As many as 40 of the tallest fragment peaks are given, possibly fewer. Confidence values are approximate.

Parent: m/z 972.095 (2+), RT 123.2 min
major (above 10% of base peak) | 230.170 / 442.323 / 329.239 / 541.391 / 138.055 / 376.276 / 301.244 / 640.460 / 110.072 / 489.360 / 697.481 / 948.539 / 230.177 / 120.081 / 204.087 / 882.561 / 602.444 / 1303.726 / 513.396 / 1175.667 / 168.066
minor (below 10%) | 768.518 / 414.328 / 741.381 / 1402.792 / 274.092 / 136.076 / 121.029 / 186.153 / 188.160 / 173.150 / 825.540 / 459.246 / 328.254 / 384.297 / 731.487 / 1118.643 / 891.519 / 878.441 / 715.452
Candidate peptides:
  [+229.1629]-VLVVGAGGIGC[+57.0215]ELLK[+229.1629]: 0.99
Modified residues: a TMT 6/10/11-plex tag on the N-terminus, carbamidomethylation on C11 and a TMT 6/10/11-plex tag on K15 | Intensity explained: 75% | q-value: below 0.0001 | Protein's organism: Homo sapiens | Neutral mass: 1942.175 Da
Matched peaks: 230.170 (cleaved tag) | 442.323 (b2) | 329.239 (b1) | 541.391 (b3) | 376.276 (y1) | 301.244 (a1) | 640.460 (b4) | 489.360 (y2) | 697.481 (b5) | 948.539 (y6) | 882.561 (b8) | 602.444 (y3) | 1303.726 (y11) | 513.396 (a3) | 1175.667 (y9) | 768.518 (b6) | 414.328 (a2) | 1402.792 (y12) | 825.540 (b7) | 731.487 (y4) | 1118.643 (y8) | 891.519 (y5)

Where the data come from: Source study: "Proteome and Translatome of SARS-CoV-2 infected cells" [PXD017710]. Organism(s): Homo sapiens. Methanol/chloroform precipitation, urea lysis, LysC/trypsin digestion, C18 SepPak desalting, TMT labelling, pooling, high-pH reversed-phase fractionation (8 fractions); Q Exactive HF. The sample: run type: fraction series; material: cells; fraction: 7. Peptides were produced with trypsin as the protease. These are HCD spectra acquired on Q Exactive HF.